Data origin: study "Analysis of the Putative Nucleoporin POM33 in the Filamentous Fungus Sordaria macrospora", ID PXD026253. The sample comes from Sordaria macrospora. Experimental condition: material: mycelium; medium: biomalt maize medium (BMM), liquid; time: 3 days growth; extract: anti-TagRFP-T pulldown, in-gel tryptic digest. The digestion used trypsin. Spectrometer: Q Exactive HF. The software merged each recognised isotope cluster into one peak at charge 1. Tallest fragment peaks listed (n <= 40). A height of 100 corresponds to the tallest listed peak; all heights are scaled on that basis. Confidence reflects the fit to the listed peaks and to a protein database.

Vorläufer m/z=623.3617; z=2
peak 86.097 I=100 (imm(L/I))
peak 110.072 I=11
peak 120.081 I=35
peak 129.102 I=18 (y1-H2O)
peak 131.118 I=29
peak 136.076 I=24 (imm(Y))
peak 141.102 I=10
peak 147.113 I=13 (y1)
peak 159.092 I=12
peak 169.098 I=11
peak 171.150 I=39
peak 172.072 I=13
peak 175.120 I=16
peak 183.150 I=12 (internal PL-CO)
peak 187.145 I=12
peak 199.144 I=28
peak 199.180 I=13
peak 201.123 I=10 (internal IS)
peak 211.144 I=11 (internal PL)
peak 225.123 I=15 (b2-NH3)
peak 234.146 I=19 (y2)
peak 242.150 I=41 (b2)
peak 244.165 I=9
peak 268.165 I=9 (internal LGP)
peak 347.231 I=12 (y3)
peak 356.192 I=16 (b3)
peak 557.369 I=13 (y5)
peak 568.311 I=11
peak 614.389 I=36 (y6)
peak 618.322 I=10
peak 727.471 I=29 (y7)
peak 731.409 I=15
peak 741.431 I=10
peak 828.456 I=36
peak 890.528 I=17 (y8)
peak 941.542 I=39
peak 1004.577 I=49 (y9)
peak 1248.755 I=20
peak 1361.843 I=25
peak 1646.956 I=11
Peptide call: LQNYLGPLISK
Assignment confidence: 99%
Mods: none | Error: -3.2 ppm | Matched intensity: 52% | Cleavages seen: 8 of 10 | Protein match: Ferrochelatase (SMACR_00926, A0A8S8ZUQ3) | Position in protein: 86-96 | Precursor neutral mass: 1244.709 Da